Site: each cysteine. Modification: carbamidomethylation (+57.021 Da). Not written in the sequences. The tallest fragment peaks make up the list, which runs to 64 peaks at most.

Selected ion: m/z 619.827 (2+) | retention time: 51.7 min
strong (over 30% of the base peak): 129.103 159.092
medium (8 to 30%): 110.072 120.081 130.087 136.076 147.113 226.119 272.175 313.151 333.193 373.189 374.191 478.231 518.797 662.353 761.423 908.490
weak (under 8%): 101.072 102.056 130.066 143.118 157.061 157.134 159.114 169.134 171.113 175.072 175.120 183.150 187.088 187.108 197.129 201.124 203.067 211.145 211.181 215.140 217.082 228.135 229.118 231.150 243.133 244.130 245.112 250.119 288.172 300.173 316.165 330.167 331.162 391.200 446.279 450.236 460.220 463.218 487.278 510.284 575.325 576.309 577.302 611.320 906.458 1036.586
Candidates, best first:
#1 SDKFVSELWK (firm)
Modified residues: none; Monoisotopic mass: 1237.6343 Da; Backbone bonds with an ion: 9 of 9; Protein: Myosin-9 (MYH9, P35579); Position in protein: 604-613; Species: Homo sapiens; Neutral mass: 1237.639 Da; Peptide ends: one end was not made by the enzyme; Stretches of unproven order: none
Marked peaks: Imm-E = 102.056; Imm-F = 120.081; y1-H2O = 129.103; y1-NH3 = 130.087; y1 = 147.113; Imm-W = 159.092; internal-VS-CO = 159.114; a2 = 175.072; internal-VS = 187.108; b2 = 203.067; internal-EL-CO = 215.140; internal-SE = 217.082; internal-EL = 243.133; internal-DK = 244.130; internal-LW-CO = 272.175; internal-LW = 300.173; b3-H2O = 313.151; y2-NH3 = 316.165; internal-SEL = 330.167; b3 = 331.162; y2 = 333.193; internal-DKF = 391.200; y3 = 446.279; a4 = 450.236; b4-H2O = 460.220; internal-FVSE = 463.218; b4 = 478.231; y8-NH3^2 = 510.284; y8^2 = 518.797; y4 = 575.325; y9^2 = 576.309; b5 = 577.302; y5 = 662.353; y6 = 761.423; b8 = 906.458; y7 = 908.490; y8 = 1036.586

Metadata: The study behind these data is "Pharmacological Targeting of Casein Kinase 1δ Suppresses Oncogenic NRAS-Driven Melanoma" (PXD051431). organism=Homo sapiens. The sample: strain: SK-MEL-103; material: cells; treatment: bait: FLAG-S-NRAS Q61R; extract: tandem affinity purification (anti-FLAG then S-protein). Digest: trypsin. Recorded with HCD fragmentation (instrument: Q Exactive).